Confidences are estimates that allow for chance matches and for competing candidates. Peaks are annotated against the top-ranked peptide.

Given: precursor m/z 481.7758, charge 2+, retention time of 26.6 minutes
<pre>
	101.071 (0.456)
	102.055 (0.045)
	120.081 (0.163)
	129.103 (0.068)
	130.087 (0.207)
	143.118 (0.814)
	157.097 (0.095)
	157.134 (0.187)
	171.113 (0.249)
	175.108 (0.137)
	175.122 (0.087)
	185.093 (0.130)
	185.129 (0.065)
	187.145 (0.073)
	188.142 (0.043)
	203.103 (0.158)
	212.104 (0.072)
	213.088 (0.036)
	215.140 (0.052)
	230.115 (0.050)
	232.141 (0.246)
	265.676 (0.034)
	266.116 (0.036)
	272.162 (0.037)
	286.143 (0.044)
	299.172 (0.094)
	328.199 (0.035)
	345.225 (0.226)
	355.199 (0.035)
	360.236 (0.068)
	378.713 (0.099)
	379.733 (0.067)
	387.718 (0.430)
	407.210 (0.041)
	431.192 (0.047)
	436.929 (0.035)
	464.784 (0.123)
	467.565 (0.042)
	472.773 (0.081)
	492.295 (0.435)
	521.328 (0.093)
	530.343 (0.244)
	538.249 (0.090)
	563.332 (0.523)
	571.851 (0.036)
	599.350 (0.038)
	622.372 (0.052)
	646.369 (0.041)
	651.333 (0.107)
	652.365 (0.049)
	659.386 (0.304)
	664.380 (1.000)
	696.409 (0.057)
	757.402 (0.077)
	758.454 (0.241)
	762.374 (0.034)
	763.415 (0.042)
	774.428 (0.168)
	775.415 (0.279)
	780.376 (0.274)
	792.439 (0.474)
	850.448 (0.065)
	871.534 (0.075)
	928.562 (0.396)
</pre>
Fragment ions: y(1) +R (175.122), y(2) +G (232.141), y(3) +L (345.225), y(4) +F (492.295), y(5) +A (563.332), y(6) +T (664.380), y(7) +Q (792.439), b(2) +GL (171.113), b(3) +Q (299.172), y(3)-NH3 (328.199), y(6)-H2O (646.369), y(7)-H2O (774.428), y(7)-NH3 (775.415), y(7)-H2O²⁺ (387.718), a(2) (143.118), precursor-H2O²⁺ (472.773), internal QT-H2O (212.104), internal QT (230.115), imm(Q) (101.071), imm(F) (120.081)
Call: GLQTAFLGR - very high, 99%
Elemental formula: C43H71N13O12
Calculated mass: 961.5345 Da
Precursor error: +2.6 ppm
Explained intensity: 58%
Cleavages seen: 7 of 8
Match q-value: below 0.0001
Order not shown by the fragments: G1-L2
Further peaks fit a co-eluting peptide: TTTTIGLVEGLGKR, 3+, precursor 482.62. Ions: b(2) (203.103), y(3) (360.236), y(5) (530.343), y(6) (659.386), y(7) (758.454), y(8) (871.534), y(9) (928.562)

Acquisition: Species: Desulfofundulus sp. TPOSR. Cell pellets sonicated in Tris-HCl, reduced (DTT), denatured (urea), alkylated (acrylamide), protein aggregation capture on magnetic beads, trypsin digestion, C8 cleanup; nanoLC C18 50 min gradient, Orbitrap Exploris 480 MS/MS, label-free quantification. Sample details: strain: TPOSR (DSM 110707); genome: GCF_011393055.1; material: cells; treatment: lactate (20 mM) as electron donor; time: mid-exponential phase. The digest was prepared with trypsin. Fragmentation was carried out by HCD, with Orbitrap Exploris 480 as the instrument.